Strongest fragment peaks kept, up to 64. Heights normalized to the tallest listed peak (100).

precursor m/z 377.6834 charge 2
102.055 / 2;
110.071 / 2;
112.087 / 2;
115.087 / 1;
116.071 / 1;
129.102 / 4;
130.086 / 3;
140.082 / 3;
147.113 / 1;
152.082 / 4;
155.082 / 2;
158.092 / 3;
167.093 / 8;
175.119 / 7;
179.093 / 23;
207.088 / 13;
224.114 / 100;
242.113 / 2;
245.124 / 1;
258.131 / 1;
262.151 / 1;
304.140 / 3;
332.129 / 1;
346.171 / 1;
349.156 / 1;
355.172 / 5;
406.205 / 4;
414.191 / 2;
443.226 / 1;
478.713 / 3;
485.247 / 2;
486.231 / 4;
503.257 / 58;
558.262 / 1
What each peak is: 110.071 [H immonium], 112.087 [R-NH3 immonium], 155.082 [int. PG], 158.092 [y1-NH3], 175.119 [y1], 224.114 [a2], 242.113 [int. PGS], 245.124 [y2-NH3], 262.151 [y2], 406.205 [y4], 485.247 [y5-H2O], 486.231 [y5-NH3], 503.257 [y5]
Sequence: [Carbamidomethyl]-GHPGSSR (65%) or GH[Carbamidomethyl]PGSSR (10%) or anything else (25%)
Localization is not certain.
Observed mass: 753.352 Da

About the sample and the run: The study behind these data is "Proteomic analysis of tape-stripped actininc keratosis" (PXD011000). Derived from Homo sapiens. The study evaluates tape stripping of the stratum corneum as a non-invasive way to profile the skin proteome in actinic keratosis. Tape strips from lesional and normal skin of five patients were analysed by label-free LC-MS/MS, each in two technical replicate injections. Sample conditions: material: skin stratum corneum (tape strip); clinical group: actinic keratosis lesion. The digest was prepared with trypsin. Fragment spectra were generated by HCD and measured on Q Exactive.